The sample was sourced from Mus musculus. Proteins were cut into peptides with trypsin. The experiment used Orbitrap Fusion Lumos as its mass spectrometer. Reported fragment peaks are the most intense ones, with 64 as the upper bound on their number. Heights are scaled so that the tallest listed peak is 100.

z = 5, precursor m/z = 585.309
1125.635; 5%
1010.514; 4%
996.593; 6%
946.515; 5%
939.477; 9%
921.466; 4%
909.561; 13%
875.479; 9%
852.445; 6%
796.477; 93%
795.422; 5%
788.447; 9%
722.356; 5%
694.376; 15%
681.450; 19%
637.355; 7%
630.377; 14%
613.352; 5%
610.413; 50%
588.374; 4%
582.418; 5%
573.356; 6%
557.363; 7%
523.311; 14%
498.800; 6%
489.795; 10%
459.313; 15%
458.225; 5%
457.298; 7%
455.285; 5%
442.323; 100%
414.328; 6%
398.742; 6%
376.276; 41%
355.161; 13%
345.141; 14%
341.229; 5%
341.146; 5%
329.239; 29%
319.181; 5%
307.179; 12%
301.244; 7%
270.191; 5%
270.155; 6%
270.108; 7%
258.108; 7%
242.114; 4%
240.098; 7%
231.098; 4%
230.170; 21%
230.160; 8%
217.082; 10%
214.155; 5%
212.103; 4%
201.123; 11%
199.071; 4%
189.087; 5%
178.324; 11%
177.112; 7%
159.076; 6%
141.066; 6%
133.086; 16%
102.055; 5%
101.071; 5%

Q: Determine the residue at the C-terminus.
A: Lysine, i.e. K.

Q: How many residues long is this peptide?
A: Peptide length = 25 residues.

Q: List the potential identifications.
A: [+229.1629]-VIPAADLSEQISTAGTEASGTGNM[+15.9949]K[+229.1629]
Chance of being right: 0.99

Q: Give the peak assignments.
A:
m/z 376.276: y1
m/z 523.311: y2
m/z 637.355: y3
m/z 319.181: y3²⁺
m/z 694.376: y4
m/z 795.422: y5
m/z 852.445: y6
m/z 939.477: y7
m/z 1010.514: y8
m/z 329.239: b1
m/z 442.323: b2
m/z 610.413: b4
m/z 681.450: b5
m/z 796.477: b6
m/z 909.561: b7
m/z 996.593: b8
m/z 1125.635: b9
m/z 459.313: y2-CH4SO
m/z 573.356: y3-CH4SO
m/z 630.377: y4-CH4SO
m/z 788.447: y6-CH4SO
m/z 875.479: y7-CH4SO
m/z 921.466: y7-H2O
m/z 946.515: y8-CH4SO
m/z 301.244: a1
m/z 414.328: a2
m/z 582.418: a4
m/z 141.066: GT-H2O internal
m/z 159.076: GT internal
m/z 189.087: ST internal
m/z 199.071: SE-H2O internal
m/z 201.123: LS internal
m/z 217.082: SE internal
m/z 231.098: TE internal
m/z 240.098: EQ-H2O internal
m/z 258.108: EQ internal
m/z 345.141: SEQ internal
m/z 355.161: PAAD internal
m/z 458.225: LSEQ internal
m/z 101.071: imm(Q)
m/z 102.055: imm(E)
m/z 230.170: cleaved tag